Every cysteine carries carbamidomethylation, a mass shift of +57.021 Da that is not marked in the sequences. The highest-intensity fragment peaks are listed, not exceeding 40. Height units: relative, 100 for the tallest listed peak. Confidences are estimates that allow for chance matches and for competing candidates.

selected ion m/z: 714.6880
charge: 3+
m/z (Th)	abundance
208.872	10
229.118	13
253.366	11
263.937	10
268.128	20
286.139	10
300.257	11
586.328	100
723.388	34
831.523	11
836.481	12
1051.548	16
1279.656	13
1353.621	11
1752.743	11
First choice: PTSYDGELDLSQLHPNTVR
Reliability: 90%
Modified residues: none; Mass error: +1.5 ppm; Share of listed intensity explained: 75%; Bonds covered: 6 of 18; Protein match: Photosystem II extrinsic protein V (psbV, Q55210); Residues: 112-130; Precursor neutral mass: 2141.042 Da
Fragment annotation:
  586.328 y5
  723.388 y6 +H
  836.481 y7 +L
  1051.548 y9 +SQ
  1279.656 y11 +DL
  286.139 b3 +PTS
  268.128 b3-H2O
  229.118 int(LD)

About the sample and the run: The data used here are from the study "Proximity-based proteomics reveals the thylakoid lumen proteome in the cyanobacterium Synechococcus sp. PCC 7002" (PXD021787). Species listed for the study: Synechococcus sp. and Picosynechococcus sp. PCC 7002. APEX2 proximity labelling was used to map the thylakoid lumen proteome of the cyanobacterium Synechococcus sp. PCC 7002. Biotinylated proteins from cells expressing lumen-targeted PsbU-APEX2 were compared with those from cells expressing cytoplasmic GFP-APEX2 (two independent samples each) by label-free proteomics. Experimental condition: strain: PCC 7002; material: cells; medium: A+ medium, 37 °C, continuous light; treatment: biotin-phenol 2.5 mM 30 min then H2O2 10 mM 1 min (APEX2 labelling); extract: streptavidin enrichment of biotinylated proteins, on-bead trypsin digest. The sample was digested using trypsin. The measurements were made on Q Exactive HF-X. Peaks come from MaxQuant's processed lists, in which most multiply charged fragments are given as 1+.